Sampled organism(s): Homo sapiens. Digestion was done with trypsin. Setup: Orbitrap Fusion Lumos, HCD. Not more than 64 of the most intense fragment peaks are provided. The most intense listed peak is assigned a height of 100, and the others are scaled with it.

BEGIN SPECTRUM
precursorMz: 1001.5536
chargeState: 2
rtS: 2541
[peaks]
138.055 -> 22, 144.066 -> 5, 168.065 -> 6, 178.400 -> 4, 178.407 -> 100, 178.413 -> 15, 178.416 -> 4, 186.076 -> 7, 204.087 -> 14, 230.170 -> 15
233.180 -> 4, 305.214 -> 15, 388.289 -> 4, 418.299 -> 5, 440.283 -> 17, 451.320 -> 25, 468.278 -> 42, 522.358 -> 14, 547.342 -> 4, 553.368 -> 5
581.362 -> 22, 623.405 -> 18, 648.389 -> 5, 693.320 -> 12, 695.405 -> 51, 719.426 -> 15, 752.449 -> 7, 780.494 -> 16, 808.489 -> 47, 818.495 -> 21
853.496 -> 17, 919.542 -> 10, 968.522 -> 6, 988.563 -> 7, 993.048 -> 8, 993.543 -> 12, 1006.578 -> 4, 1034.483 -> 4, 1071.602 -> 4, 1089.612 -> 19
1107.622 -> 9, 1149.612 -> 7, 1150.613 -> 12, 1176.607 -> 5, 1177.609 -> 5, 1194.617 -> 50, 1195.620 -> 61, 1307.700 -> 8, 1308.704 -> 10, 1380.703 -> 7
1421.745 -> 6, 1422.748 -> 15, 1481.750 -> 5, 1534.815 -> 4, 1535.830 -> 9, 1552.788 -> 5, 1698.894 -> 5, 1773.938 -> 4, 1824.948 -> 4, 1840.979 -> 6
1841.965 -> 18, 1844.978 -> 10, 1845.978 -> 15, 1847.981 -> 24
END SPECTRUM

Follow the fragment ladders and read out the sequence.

The precursor ion (m/z 1001.5536, charge 2+) has a neutral mass of 2001.093 Da.

y-ion ladder, read starting at the C-terminus, from H2O plus a proton (19.018):
y1 451.320: +432.302 = K(+304.21)
y2 522.358: +71.038 = A
y3 623.405: +101.047 = T
y4 752.449: +129.044 = E
y5 853.496: +101.047 = T
y6 968.522: +115.026 = D
y8 1194.617: +226.095 = a gap, perhaps E + P
y9 1307.700: +113.083 = L/I
y10 1421.745: +114.045 = N
MH+ minus the last y ion: 580.35 = a gap, perhaps L/I + Y, after taking off the terminal +304.21

b series from the N-terminal end, starting value H+ (1.007):
b1 468.278: +467.271 = Y with the terminal +304.21
b2 581.362: +113.084 = L/I
b3 695.405: +114.043 = N
b4 808.489: +113.084 = L/I
b? 1149.612: +341.123 = an unresolved gap

That gives [+304.2071]-YLNL<gap 226.095>DTETAK[+304.2071]; these steps do not settle the rest. L is written for L/I.

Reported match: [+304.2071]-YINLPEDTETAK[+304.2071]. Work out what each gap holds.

- PE: calculated 226.095, observed 226.095
The whole peptide comes to 2001.092 Da, against 2001.093 measured.

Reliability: confident
Peak labels: intact tag at 305.214, a1 at 440.283, y1 at 451.320, b1 at 468.278, y2 at 522.358, a2 at 553.368, b2 at 581.362, y3 at 623.405, b3 at 695.405, y4 at 752.449, a4 at 780.494, b4 at 808.489, y5 at 853.496, y6 at 968.522, precursor-NH3(2+) at 993.048, precursor-NH3(2+) iso1 at 993.543, b7 at 1149.612, y8-H2O at 1176.607, y8-H2O iso1 at 1177.609, y8 at 1194.617, y8 iso1 at 1195.620, y9 at 1307.700, y9 iso1 at 1308.704, y10 at 1421.745